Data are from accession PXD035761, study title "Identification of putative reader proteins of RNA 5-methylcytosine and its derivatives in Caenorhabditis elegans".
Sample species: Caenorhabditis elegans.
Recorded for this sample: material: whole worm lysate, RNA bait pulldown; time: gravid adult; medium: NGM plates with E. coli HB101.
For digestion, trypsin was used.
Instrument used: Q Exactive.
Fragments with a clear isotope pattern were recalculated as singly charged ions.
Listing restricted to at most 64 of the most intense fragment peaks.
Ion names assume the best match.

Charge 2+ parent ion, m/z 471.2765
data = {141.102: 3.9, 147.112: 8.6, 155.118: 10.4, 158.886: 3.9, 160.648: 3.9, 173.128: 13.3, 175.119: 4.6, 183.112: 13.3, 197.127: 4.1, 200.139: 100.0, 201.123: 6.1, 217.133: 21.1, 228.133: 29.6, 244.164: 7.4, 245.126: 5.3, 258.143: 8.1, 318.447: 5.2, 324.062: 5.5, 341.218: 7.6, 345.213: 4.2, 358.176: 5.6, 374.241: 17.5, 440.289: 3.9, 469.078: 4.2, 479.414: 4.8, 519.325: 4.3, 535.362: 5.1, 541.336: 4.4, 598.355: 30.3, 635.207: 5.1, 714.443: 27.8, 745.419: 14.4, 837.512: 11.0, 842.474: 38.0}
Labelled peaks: y1 147.112, b2 197.127, y2 244.164, y3 345.213, y5 541.336, y6 598.355, y7 745.419, y8 842.474
Candidates:
1) VPFGPVTPK, 0.99
Chemical formula: C46H72N10O11; Calculated monoisotopic mass: 940.5382 Da; Bond coverage: 7 of 8; Protein match: Midasin (CELE_F55F10.1, L8E6W9); Location: 1340-1348; Measured neutral mass: 940.538 Da